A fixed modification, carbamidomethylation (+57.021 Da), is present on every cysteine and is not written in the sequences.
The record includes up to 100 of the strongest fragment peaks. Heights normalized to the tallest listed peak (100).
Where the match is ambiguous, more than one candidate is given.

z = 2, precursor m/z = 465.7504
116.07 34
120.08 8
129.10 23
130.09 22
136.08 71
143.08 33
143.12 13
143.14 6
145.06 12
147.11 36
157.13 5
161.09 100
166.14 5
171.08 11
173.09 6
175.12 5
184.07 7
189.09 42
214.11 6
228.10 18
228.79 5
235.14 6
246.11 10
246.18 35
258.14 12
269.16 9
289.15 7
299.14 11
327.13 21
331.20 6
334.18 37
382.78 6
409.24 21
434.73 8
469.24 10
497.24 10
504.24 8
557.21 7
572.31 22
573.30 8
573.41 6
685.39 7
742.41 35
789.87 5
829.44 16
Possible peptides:
- TSGLYYVK, probability 99%
Modifications: none
Monoisotopic mass: 929.4858 Da
Cleavages seen: 7 of 7
Residues the ladder does not order: none
Fragment annotation:
  147.11 y1
  246.18 y2
  409.24 y3
  572.31 y4
  685.39 y5
  742.41 y6
  829.44 y7
  189.09 b2
  246.11 b3
  129.10 y1-H2O
  130.09 y1-NH3
  171.08 b2-H2O
  228.10 b3-H2O
  504.24 b5-H2O
  161.09 a2
  145.06 internal SG
  258.14 internal SGL
  299.14 internal YY-CO
  327.13 internal YY
  334.18 internal GLY
  136.08 immonium Y

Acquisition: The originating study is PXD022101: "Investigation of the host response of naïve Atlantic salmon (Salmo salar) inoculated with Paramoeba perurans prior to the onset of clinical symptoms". Source organism: Salmo salar. Experimental condition: material: blood serum. The proteins had been digested by trypsin. The peptide ions were fragmented by HCD; the mass spectrometer was Q Exactive.